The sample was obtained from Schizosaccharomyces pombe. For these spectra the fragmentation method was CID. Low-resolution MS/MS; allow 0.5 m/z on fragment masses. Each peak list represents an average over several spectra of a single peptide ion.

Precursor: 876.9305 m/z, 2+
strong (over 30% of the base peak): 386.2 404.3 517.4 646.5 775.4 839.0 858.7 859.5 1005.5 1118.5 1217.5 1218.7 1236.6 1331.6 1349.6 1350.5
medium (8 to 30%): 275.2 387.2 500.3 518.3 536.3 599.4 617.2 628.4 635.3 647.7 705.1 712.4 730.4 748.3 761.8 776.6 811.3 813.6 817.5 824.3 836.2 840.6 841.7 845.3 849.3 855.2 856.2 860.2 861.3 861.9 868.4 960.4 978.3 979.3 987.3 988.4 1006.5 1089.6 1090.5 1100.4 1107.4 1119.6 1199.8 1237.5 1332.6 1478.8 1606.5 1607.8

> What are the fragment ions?
  275.2 y2 +QK
  404.3 y3 +E
  517.4 y4 +I
  646.5 y5 +E
  775.4 y6 +E
  1005.5 y8 +ET
  1118.5 y9 +L
  1217.5 y10 +V
  536.3 b5
  635.3 b6 +V
  748.3 b7 +L
  1107.4 b10 +ETE
  1236.6 b11 +E
  1349.6 b12 +I
  1478.8 b13 +E
  386.2 y3-18
  500.3 y4-17
  628.4 y5-18
  617.2 b6-18
  730.4 b7-18
  960.4 b9-18
  1089.6 b10-18
  1331.6 b12-18
  387.2 y3-18 M+1
  776.6 y6 M+1
  1006.5 y8 M+1
  1119.6 y9 M+1
  1218.7 y10 M+1
  1237.5 b11 M+1
  1332.6 b12-18 M+1
  1350.5 b12 M+1

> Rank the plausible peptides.
SFDSVVLETEEIEQK
P(correct): 99%
Next best: none

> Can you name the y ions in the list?
y2, y3, y4, y5, y6, y8, y9 and y10.